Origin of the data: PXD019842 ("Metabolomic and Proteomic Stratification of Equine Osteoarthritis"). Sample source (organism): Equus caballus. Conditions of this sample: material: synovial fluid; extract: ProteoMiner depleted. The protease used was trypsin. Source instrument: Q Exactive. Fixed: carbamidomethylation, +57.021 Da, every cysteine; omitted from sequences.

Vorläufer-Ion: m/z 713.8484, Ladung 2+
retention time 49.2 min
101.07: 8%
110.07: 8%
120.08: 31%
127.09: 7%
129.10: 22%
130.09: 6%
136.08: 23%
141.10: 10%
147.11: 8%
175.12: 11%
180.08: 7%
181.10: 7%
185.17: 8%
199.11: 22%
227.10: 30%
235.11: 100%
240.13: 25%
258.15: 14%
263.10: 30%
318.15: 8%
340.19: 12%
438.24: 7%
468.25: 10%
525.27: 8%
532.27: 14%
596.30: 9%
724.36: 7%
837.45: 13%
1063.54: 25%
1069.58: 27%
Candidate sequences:
#1 DFTPELQASYQK (0.99)
Modified residues: none
Chemical formula: C64H95N15O22
Monoisotopic mass: 1425.6776 Da
Precursor error: +3.2 ppm
Bond coverage: 8 of 11
Protein match: Hemoglobin subunit beta (HBB, P02062)
Residues: 121-132
Observed mass: 1425.682 Da
Stretches of unproven order: D1-F2, P4-E5, Y10-Q11
Matched peaks: 235.11 (a2), 120.08 (Imm-F), 263.10 (b2), 227.10 (int. PE), 1063.54 (y9), 136.08 (Imm-Y), 129.10 (y1-18), 199.11 (int. TP), 532.27 (y9^2+), 258.15 (y2-17), 837.45 (y7), 340.19 (int. PEL), 468.25 (int. PELQ), 596.30 (y5), 525.27 (y4), 147.11 (y1), 101.07 (Imm-Q), 438.24 (y3), 181.10 (int. TP-18), 724.36 (y6), 130.09 (y1-17)